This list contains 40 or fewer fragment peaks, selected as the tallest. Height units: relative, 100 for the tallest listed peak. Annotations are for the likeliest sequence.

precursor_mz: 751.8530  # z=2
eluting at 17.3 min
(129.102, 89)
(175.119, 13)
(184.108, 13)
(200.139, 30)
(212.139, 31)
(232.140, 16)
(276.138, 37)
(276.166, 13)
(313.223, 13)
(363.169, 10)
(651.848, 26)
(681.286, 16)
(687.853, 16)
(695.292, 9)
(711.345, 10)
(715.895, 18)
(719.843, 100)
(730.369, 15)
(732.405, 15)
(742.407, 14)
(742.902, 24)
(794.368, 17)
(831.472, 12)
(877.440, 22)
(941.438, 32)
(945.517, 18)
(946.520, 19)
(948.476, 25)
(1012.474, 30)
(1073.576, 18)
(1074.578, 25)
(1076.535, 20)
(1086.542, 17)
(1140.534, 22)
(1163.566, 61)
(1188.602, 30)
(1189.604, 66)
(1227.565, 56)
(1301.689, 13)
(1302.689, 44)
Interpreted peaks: y1 +R at 175.119, y2 +T at 276.166, y5 +EM(ox)E at 681.286, y6 +I at 794.368, y7 +F at 941.438, y8 +A at 1012.474, y9 +Q at 1140.534, y10 +S at 1227.565, b2 +M(ox)K at 276.138, b3 +S at 363.169, y6-CH4SO at 730.369, y7-CH4SO at 877.440, y8-CH4SO at 948.476, y9-CH4SO at 1076.535, y10-CH4SO at 1163.566, b2-CH4SO at 212.139
Assignment: M(ox)KSQAFIEM(ox)ETR, probability 99%
PTMs: oxidation on M1 and oxidation on M9
Formula: C62H103N17O22S2
Calculated monoisotopic mass: 1501.6905 Da
Intensity explained: 39%
Cleavages seen: 8 of 11
Organism: Homo sapiens
Observed mass: 1501.691 Da

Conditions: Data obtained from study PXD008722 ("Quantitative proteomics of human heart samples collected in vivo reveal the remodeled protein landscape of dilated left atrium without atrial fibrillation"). The sample under study is from Homo sapiens. Recorded for this sample: material: right atrium biopsy; clinical group: mitral valve regurgitation; fraction: 9. The proteins underwent trypsin digestion. MS2 spectra: HCD, acquired on Q Exactive.